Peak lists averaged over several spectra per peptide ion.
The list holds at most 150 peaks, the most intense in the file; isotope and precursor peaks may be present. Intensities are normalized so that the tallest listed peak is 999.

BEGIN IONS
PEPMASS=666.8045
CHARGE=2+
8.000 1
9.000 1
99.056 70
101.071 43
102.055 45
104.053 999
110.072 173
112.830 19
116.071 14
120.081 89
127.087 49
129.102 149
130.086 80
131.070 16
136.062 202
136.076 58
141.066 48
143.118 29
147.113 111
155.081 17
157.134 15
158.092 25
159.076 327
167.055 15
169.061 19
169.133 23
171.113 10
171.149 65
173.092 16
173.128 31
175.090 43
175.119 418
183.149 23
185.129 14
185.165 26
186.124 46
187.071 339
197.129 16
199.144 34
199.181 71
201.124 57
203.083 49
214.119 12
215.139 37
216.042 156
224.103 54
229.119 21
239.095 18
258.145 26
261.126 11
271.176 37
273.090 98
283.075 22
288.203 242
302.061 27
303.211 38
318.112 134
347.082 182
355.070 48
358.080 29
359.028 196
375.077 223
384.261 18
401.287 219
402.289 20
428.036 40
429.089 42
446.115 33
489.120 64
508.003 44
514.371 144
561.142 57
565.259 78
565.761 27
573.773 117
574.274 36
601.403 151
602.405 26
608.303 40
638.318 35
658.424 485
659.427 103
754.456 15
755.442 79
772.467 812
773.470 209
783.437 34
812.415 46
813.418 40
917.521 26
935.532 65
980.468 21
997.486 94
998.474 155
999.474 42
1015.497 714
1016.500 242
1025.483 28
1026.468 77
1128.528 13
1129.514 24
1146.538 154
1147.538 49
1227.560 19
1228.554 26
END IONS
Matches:
1. DAMY[Phospho]NGSLLIR (prob. 0.99)
Explained intensity: 74%; Backbone bonds with an ion: 9 of 10; Organism: Escherichia coli; Order not shown by the fragments: D1-A2
Peak labels: M immonium (104.05), y7 (772.47), y8 (1015.50), y6 (658.42), y1 (175.12), b2 (187.07), a2 (159.08), y8 M+1 (1016.50), y2 (288.20), int(MY[Phospho]) (375.08), y3 (401.29), y7 M+1 (773.47), int(MY[Phospho]-CO) (347.08), Y(ph) immonium (216.04), y8-NH3 (998.47), y9 (1146.54), y5 (601.40), y4 (514.37), b3 (318.11), y9^2 (573.77), y6 M+1 (659.43), y8-H2O (997.49), y7-NH3 (755.44), y9-NH3^2 (565.26), int(MY[Phospho]N) (489.12), Y immonium (136.08), b4 (561.14), int(SL) (201.12), int(AM) (203.08), y9 M+1 (1147.54), int(AM-CO) (175.09), y8-NH3 M+1 (999.47), y2-NH3 (271.18), y9^2 M+1 (574.27), int(AMY[Phospho]) (446.12), int(SL-CO) (173.13), int(Y[Phospho]N) (358.08), y9-NH3^2 M+1 (565.76), y5 M+1 (602.41), int(GSL) (258.15), y1-NH3 (158.09), y9-NH3 (1129.51), y3 M+1 (402.29), b2-H2O (169.06), y3-NH3 (384.26), y7-H2O (754.46), y9-H2O (1128.53)

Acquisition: The sample originates from Escherichia coli. Fragmentation used: HCD.